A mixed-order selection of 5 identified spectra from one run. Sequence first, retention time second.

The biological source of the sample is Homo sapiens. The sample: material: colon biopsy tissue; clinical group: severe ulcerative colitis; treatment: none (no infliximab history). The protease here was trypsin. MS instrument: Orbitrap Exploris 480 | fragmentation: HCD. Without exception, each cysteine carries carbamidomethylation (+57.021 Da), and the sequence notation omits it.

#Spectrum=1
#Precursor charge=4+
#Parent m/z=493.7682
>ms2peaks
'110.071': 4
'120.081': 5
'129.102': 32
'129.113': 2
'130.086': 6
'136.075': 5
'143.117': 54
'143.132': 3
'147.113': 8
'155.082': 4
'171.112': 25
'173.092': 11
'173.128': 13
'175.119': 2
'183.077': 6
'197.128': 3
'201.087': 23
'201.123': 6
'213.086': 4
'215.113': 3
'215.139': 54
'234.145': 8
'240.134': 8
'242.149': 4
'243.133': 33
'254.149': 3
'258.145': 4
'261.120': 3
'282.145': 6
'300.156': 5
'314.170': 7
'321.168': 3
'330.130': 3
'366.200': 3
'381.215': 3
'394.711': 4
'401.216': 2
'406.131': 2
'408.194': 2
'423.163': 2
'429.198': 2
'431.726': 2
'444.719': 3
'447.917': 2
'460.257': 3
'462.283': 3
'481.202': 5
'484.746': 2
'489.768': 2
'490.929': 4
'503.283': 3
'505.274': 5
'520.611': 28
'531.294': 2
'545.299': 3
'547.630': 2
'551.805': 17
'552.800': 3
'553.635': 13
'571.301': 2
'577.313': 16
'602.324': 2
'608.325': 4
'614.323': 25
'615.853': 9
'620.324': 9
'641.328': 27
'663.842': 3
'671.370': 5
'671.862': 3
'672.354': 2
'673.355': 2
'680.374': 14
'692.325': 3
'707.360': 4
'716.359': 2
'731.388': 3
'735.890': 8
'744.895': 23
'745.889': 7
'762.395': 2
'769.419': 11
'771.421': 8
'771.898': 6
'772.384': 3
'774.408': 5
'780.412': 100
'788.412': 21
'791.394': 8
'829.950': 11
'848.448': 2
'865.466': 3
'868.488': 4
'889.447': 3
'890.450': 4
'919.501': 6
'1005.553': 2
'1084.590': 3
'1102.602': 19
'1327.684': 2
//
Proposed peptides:
1) LEAVAEEKPHVKPYFSK - 99%
Explained peaks: y13^2+ 780.412, AV-28 internal 143.117, a2 215.139, b2 243.133, y1-18 129.102, y13^3+ 520.611, y5 641.328, AV internal 171.112, EA internal 201.087, y12^2+ 744.895, y9 1102.602, y9^2+ 551.805, y15^3+ 577.313, y11^2+ 680.374, y14^3+ 553.635, y14^2+ 829.950, EA-28 internal 173.092, y6 769.419, y10^2+ 615.853, y16^3+ 620.324, y12-18^2+ 735.890, y1 147.113, EK-18 internal 240.134, y2 234.145, b3 314.170, EA-18 internal 183.077, y13-17^2+ 771.898, EAV-18 internal 282.145, y1-17 130.086, y11-18^2+ 671.370, EAV internal 300.156, immonium F 120.081, immonium Y 136.075, immonium H 110.071, y7 868.488, AVA internal 242.149, EK internal 258.145, KPHV internal 462.283, y3 381.215, y5^2+ 321.168, y11-17^2+ 671.862, y8^2+ 503.283, AEE internal 330.130, y15^2+ 865.466, y9-18 1084.590, PYF internal 408.194, b11^2+ 602.324, VAEE internal 429.198, y8 1005.553
Eluted at 23.4 min

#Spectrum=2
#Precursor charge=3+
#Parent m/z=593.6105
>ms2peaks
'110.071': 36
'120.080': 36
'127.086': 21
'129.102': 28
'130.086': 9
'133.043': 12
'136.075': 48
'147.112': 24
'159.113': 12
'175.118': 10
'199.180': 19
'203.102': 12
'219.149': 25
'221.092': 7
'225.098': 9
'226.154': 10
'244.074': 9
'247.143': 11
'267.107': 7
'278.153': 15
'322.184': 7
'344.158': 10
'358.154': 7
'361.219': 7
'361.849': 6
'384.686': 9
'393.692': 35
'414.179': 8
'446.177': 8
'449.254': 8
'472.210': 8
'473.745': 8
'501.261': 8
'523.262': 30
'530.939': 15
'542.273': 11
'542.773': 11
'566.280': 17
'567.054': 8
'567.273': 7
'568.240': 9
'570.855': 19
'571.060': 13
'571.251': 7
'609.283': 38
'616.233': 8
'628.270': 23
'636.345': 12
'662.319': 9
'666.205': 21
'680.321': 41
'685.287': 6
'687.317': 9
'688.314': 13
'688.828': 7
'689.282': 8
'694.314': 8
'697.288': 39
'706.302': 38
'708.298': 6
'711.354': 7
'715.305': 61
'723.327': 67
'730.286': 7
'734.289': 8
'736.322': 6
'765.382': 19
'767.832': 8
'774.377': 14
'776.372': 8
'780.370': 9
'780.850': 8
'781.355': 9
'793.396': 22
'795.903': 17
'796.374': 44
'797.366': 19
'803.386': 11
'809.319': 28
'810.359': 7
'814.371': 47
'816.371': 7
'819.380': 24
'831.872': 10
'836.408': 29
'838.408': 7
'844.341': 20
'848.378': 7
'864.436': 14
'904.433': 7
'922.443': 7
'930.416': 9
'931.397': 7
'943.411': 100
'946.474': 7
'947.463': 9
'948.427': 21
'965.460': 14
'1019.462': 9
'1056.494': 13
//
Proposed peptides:
1) VFEHDSVELNCK[Carbamyl]MK - 90%
Explained peaks: b8 943.411, y5 723.327, b6 715.305, b7 814.371, b6-18 697.288, y4 609.283, y5-17 706.302, immonium H 110.071, immonium F 120.080, y6 836.408, y1-18 129.102, a2 219.149, y1 147.112, y6-17 819.380, b5 628.270, y7-17 948.427, y2 278.153, y7 965.460, b9 1056.494, immonium C(cam) 133.043, b2 247.143, y13-17^2+ 831.872, y1-17 130.086, b8^2+ 472.210, y3 449.254, FEH internal 414.179, NCK[Carbamyl] internal 446.177, b6^2+ 358.154, y9-18^2+ 567.273, EH internal 267.107
Eluted at 31.3 min

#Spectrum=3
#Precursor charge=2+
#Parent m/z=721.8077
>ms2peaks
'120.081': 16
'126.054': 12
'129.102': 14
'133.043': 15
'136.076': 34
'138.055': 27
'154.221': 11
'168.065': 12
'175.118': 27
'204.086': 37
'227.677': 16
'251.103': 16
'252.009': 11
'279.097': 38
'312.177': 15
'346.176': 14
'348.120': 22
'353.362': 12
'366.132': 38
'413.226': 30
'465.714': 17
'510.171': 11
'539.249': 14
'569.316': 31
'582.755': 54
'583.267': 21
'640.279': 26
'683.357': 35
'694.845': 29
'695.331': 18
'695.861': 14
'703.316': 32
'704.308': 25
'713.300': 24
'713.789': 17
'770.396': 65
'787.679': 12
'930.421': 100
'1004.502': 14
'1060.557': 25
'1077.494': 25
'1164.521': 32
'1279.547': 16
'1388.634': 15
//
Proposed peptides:
1) YDSFCSNGVTHR - 99%
Explained peaks: y8 930.421, y7 770.396, b3 366.132, b2 279.097, y6 683.357, immonium Y 136.076, y10 1164.521, y5 569.316, y3 413.226, y1 175.118, y11^2+ 640.279, y9 1077.494, precursor-17^2+ 713.300, b3-18 348.120, y8^2+ 465.714, y11 1279.547, a2 251.103, immonium F 120.081, immonium C(cam) 133.043, y2 312.177, y9^2+ 539.249
Eluted at 22.3 min

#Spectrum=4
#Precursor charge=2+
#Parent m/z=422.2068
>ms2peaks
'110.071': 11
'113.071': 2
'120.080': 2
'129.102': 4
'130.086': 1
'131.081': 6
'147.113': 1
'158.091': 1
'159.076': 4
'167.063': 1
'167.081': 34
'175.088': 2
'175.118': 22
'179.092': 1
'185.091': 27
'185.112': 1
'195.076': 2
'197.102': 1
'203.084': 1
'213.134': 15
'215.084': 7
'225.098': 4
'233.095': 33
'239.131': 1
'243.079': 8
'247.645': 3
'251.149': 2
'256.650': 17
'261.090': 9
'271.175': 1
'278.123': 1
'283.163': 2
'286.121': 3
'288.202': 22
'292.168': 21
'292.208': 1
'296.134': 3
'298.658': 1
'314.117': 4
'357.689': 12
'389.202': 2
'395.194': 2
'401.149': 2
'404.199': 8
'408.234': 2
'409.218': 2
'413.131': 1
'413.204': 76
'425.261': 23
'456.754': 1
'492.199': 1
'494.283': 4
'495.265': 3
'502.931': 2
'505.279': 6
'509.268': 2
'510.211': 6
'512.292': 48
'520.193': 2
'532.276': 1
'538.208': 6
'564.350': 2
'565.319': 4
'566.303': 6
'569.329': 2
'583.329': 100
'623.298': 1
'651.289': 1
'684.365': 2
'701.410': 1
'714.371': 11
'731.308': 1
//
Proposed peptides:
1) EMASHLR - 90%
Explained peaks: y5 583.329, precursor-18^2+ 413.204, y4 512.292, a2 233.095, y3 425.261, y2 288.202, y1 175.118, y5^2+ 292.168, y4^2+ 256.650, y6^2+ 357.689, immonium H 110.071, y6 714.371, b2 261.090, b2-18 243.079, y5-17 566.303, b5-18 538.208, AS-28 internal 131.081, y5-18 565.319, b3-18 314.117, AS internal 159.076, SH internal 225.098, y4-18 494.283, y4-17 495.265, ASH internal 296.134, y4-18^2+ 247.645, MA-28 internal 175.088, b4-18 401.149, y3-17 408.234, HL internal 251.149, y5-18^2+ 283.163, ASHL internal 409.218, b6-18 651.289, y2-17 271.175, y1-17 158.091, SH-28 internal 197.102, MA internal 203.084, ASH-18 internal 278.123
Eluted at 14.6 min

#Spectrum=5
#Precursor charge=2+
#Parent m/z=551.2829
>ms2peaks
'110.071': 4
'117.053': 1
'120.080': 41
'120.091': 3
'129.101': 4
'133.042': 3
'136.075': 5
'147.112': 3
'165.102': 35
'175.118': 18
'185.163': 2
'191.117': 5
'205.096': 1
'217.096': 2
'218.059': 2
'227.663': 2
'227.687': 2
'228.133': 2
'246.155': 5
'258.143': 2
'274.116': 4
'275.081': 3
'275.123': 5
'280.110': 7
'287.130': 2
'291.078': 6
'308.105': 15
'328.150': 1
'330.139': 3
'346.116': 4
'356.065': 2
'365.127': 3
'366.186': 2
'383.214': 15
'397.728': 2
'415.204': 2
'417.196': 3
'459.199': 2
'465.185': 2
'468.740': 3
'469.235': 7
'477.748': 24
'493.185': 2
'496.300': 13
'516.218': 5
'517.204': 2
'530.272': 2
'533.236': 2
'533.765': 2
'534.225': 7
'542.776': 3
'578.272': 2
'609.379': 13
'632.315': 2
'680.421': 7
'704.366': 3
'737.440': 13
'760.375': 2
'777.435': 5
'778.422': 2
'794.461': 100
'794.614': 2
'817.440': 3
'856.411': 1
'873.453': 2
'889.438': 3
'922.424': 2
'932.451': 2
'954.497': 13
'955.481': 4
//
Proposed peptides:
1) FCGGALIHAR - 99%
Explained peaks: y8 794.461, immonium F 120.080, y9^2+ 477.748, y1 175.118, b2 308.105, y3 383.214, y9 954.497, y4 496.300, y7 737.440, y5 609.379, a2 280.110, y9-17^2+ 469.235, y6 680.421, y2 246.155, y8-17 777.435, CGGA internal 346.116, immonium H 110.071, b3 365.127, CGG internal 275.081, immonium C(cam) 133.042, precursor-17^2+ 542.776, y3-17 366.186, CG internal 218.059, b5 493.185, b8 856.411
Eluted at 16.0 min